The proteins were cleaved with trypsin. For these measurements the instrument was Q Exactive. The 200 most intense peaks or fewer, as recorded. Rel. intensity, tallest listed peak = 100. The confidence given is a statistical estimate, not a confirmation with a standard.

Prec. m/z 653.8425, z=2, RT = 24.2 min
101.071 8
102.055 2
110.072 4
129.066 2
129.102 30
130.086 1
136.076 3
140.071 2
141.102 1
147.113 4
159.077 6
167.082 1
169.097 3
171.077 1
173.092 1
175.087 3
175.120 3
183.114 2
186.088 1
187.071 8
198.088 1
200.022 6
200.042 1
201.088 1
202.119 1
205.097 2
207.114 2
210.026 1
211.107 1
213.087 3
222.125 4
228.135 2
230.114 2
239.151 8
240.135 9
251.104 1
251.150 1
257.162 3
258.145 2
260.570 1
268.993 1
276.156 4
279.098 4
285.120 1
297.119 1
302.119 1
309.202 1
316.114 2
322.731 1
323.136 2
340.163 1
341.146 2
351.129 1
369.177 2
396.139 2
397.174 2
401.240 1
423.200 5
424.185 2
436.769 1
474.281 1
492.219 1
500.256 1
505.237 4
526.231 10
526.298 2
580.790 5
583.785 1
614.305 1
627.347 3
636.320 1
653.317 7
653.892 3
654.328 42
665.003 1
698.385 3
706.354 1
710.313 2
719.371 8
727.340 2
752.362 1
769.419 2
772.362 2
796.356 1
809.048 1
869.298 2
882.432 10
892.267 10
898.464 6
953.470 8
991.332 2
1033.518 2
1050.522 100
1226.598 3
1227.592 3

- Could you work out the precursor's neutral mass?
  1305.670 Da, calculated as (m/z − 1.00728) × 2.

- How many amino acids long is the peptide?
  Length: 12 residues.

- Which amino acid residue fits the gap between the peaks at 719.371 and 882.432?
  Difference 163.061, in line with tyrosine (Y) (residue mass 163.063).

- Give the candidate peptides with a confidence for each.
  KQPAYTLSGGER [high, 99%]

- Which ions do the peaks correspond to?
  101.071: immonium Q, 102.055: immonium E, 136.076: immonium Y, 141.102: int PA-CO, 159.077: int GE-CO, 169.097: int PA, 175.120: y1, 187.071: int GE, 239.151: b2-H2O, 240.135: b2-NH3, 257.162: b2, 258.145: int LSG, 505.237: y5, 580.790: y11-H2O++, 719.371: y7, 882.432: y8, 953.470: y9, 1050.522: y10
Probably co-isolated: QTQTATNSTQEAATHIEK, 3+, precursor 653.65. Ions: 147.113: y1, 230.114: b2, 276.156: y2, 526.298: y4, 627.347: y5, 698.385: y6, 769.419: y7, 898.464: y8